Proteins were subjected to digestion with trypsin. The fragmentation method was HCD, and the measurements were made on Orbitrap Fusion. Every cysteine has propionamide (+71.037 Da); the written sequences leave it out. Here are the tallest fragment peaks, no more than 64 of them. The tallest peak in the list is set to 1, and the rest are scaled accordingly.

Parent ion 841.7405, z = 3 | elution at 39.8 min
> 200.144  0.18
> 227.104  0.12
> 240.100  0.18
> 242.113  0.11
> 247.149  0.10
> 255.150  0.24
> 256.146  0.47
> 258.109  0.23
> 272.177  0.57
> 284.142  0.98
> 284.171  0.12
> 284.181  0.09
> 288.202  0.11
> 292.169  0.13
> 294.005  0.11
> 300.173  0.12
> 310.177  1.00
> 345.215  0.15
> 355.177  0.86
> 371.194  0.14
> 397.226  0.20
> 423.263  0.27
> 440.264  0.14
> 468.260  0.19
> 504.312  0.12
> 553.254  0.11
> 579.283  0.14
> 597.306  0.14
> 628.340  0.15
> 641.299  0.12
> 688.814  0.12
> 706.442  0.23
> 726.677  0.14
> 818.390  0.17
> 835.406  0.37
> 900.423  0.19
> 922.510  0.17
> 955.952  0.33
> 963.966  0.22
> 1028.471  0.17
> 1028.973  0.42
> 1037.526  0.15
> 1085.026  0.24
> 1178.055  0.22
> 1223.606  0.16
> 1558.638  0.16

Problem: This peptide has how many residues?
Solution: Residue count: 20.

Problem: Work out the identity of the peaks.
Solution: 310.177 = y2 +YK | 423.263 = y3 +I | 922.510 = y7 | 1037.526 = y8 +D | 1223.606 = y9 +W | 835.406 = y13^2 | 963.966 = y15^2 +QE | 1028.471 = y16^2 +E | 1085.026 = y17^2 +I | 1178.055 = y18^2 +W | 355.177 = b3 +APW | 468.260 = b4 +I | 597.306 = b5 +E | 579.283 = b5-H2O | 440.264 = a4 | 371.194 = IEQ internal | 397.226 = PWI internal | 1028.973 = y16^2 M+1

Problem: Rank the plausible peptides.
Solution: APWIEQEGPEYWDRNTQIYK
Est. probability: 99%

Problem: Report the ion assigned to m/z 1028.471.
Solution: m/z 1028.471, ion y16^2, the last 16 residues (EQEGPEYWDRNTQIYK), charge 2+.

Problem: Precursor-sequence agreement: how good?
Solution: From the calculated m/z, 841.7362, an error of +5.2 ppm follows.

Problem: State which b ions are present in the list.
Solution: b3, b4 and b5.